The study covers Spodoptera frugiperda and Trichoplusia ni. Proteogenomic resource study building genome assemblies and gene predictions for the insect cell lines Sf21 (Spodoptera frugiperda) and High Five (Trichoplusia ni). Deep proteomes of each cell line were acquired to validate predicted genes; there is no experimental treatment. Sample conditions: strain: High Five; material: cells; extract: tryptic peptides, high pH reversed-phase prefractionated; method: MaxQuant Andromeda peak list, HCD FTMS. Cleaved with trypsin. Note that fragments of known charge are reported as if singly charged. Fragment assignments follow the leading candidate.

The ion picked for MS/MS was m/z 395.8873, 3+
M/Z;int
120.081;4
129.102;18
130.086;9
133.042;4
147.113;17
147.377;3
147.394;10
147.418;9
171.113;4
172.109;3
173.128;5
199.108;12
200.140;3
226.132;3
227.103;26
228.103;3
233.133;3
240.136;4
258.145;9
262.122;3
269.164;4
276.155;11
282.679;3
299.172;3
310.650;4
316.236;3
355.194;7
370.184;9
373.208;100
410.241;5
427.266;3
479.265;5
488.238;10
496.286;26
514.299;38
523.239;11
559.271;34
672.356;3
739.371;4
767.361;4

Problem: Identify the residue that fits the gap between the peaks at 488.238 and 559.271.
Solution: Subtraction gives 71.033, which matches the residue mass of alanine (A) (71.037).

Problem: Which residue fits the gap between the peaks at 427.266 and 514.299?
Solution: With a residue mass of 87.032, serine (S) matches the gap of 87.033.

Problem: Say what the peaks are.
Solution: y1 (147.113), y2 (276.155), y3 (373.208), y4 (488.238), y5 (559.271), y6 (672.356), b4 (427.266), b5 (514.299), y1-H2O (129.102), y1-NH3 (130.086), y2-H2O (258.145), y3-H2O (355.194), b4-NH3 (410.241), b5-H2O (496.286), int(LG) (171.113), int(PE-CO) (199.108), int(PE) (227.103), int(LGQ) (299.172)

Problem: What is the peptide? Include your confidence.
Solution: KLGQSLADPEK
Match confidence: confident

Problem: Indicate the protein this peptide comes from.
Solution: Coatomer subunit beta' (LOC113504086, A0A7E5WNS7, Trichoplusia ni), residues 800 to 810.